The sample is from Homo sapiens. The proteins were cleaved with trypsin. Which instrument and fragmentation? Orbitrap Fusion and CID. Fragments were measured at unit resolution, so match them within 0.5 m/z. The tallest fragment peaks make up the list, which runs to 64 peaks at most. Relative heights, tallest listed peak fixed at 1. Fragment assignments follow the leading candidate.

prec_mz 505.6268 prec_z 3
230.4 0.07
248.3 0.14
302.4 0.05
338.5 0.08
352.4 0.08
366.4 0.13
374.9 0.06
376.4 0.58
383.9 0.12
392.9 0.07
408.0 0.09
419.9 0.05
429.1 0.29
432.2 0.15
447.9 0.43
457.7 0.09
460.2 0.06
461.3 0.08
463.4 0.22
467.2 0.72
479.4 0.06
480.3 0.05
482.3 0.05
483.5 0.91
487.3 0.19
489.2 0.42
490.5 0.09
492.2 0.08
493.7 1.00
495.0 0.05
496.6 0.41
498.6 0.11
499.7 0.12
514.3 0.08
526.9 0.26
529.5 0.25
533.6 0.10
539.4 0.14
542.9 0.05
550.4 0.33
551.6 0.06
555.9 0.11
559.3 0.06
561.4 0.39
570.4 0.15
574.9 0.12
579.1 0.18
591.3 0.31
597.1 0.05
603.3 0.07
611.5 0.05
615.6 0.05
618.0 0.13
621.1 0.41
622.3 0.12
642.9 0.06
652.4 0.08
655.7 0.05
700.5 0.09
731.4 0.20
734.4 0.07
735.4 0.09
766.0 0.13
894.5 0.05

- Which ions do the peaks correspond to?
  b(6)(2+) = 483.5, y(1) = 376.4, b(5)(2+) = 447.9, b(8)-H2O(2+) = 561.4, y(3) = 550.4, b(7)(2+) = 526.9, y(2) = 463.4, b(4) = 731.4, b(2) = 487.3, b(8)(2+) = 570.4, b(4)(2+) = 366.4, y(5)-H2O(2+) = 383.9, p-H2O(3+) = 499.7, y(5)(2+) = 392.9, y(4)-H2O = 603.3, b(5) = 894.5

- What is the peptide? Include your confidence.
  (tmt)-SK(ac)MIYASSK(tmt), probability 0.99